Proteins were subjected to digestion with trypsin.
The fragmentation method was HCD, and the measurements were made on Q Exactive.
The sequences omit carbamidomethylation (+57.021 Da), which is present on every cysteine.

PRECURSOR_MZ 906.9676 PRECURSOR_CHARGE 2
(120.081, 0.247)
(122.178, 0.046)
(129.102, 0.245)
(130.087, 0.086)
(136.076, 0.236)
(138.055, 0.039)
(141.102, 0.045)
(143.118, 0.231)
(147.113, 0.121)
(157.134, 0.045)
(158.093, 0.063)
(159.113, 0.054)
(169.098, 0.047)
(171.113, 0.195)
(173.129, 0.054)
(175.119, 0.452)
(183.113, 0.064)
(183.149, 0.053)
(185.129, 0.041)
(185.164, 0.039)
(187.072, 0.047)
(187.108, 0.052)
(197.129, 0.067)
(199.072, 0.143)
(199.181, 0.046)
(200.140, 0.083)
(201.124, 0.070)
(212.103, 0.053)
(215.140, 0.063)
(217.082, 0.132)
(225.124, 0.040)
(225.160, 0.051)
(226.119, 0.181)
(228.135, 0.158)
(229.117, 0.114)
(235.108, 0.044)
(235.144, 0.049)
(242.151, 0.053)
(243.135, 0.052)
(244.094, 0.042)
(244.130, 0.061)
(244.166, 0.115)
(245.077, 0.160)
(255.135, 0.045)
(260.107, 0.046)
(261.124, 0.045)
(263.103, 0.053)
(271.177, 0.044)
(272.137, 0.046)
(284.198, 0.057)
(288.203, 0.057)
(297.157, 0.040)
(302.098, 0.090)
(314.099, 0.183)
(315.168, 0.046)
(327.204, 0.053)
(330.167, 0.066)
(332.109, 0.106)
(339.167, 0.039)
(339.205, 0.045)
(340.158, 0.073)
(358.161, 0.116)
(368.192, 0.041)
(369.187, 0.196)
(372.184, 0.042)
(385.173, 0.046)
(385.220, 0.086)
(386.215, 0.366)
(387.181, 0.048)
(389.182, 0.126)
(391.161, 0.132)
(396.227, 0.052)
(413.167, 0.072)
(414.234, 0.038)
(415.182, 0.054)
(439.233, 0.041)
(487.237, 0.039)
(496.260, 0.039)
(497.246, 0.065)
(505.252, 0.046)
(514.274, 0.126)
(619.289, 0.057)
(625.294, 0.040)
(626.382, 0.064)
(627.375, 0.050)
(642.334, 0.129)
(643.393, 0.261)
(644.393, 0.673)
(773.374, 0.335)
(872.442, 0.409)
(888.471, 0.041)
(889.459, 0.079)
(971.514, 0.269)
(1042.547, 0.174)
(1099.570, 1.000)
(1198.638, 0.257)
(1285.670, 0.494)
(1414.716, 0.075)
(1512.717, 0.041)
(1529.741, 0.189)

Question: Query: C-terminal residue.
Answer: Arginine [R].

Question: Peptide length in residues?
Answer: Peptide length = 17 residues.

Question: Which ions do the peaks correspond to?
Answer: 143.118 = a2+ | 158.093 = y1-NH3+ | 159.113 = int SV-CO | 169.098 = int SV-H2O | 171.113 = b2+ | 175.119 = y1+ | 187.108 = int SV | 199.072 = int ES-H2O | 201.124 = int LD-CO | 212.103 = int PN | 217.082 = int ES | 226.119 = int QP | 228.135 = int VGA | 229.117 = int LD | 244.130 = int SVG | 245.077 = int DE | 260.107 = int MQ | 272.137 = y2-NH3+ | 284.198 = b3+ | 314.099 = int DES-H2O | 315.168 = int SVGA | 327.204 = int VGAV | 332.109 = int DES | 358.161 = int LDE | 369.187 = y3-NH3+ | 386.215 = y3+ | 487.237 = int VMQQ | 496.260 = y4-H2O+ | 497.246 = y4-NH3+ | 514.274 = y4+ | 642.334 = y5+ | 773.374 = y6+ | 872.442 = y7+ | 971.514 = y8+ | 1042.547 = y9+ | 1099.570 = y10+ | 1198.638 = y11+ | 1285.670 = y12+ | 1414.716 = y13+ | 1512.717 = y14-NH3+ | 1529.741 = y14+

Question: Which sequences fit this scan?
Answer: {"GLLDESVGAVVMQQPNR": 0.99}

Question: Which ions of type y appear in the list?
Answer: y1, y3, y4, y5, y6, y7, y8, y9, y10, y11, y12, y13 and y14.

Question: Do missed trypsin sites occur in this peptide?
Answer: The peptide contains none.